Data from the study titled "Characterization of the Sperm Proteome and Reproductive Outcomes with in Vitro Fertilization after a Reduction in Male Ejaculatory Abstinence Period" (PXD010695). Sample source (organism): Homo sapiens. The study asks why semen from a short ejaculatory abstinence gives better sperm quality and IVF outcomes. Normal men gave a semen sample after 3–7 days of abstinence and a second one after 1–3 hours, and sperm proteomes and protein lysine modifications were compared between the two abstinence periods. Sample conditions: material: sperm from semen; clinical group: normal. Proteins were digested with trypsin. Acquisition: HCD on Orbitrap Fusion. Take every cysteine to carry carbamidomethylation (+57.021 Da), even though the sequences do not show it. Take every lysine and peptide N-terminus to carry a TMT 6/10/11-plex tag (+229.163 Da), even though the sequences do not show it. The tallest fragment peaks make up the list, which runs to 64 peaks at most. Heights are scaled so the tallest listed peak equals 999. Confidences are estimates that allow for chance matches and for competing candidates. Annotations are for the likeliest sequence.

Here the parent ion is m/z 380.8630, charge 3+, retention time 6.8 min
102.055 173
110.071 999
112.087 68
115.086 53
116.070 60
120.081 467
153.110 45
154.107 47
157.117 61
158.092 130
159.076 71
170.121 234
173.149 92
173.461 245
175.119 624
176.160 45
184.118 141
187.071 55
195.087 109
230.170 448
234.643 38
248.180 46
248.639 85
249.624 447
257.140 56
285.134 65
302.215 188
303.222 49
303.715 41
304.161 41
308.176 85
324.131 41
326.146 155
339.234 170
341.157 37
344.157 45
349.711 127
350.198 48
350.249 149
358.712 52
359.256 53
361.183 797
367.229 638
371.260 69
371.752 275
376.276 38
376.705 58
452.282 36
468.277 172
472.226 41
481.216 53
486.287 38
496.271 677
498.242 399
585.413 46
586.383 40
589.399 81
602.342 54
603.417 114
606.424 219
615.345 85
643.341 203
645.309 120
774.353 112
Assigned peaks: 175.119 is y(1) | 304.161 is y(2) | 361.183 is y(3) | 498.242 is y(4) | 249.624 is y(4)++ | 645.309 is y(5) | 774.353 is y(6) | 367.229 is b(1) | 184.118 is b(1)++ | 496.271 is b(2) | 248.639 is b(2)++ | 643.341 is b(3) | 158.092 is y(1)-NH3 | 344.157 is y(3)-NH3 | 481.216 is y(4)-NH3 | 339.234 is a(1) | 468.277 is a(2) | 615.345 is a(3) | 159.076 is int. GE-CO | 187.071 is int. GE | 195.087 is int. HG | 257.140 is int. FH-CO | 285.134 is int. FH | 324.131 is int. HGE | 102.055 is Imm-E | 110.071 is Imm-H | 112.087 is Imm-R-NH3 | 120.081 is Imm-F | 230.170 is intact tag
Ranked matches:
- HEFHGER - near certain
Chemical formula: C47[13C]4H74N15[15N]O14 | Precursor error: -0.3 ppm | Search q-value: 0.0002 | From protein: Septin-10 (SEPTIN10, Q9P0V9) | Protein positions: 353-359 | Taxon: Homo sapiens | Order not fixed by the main ion series: none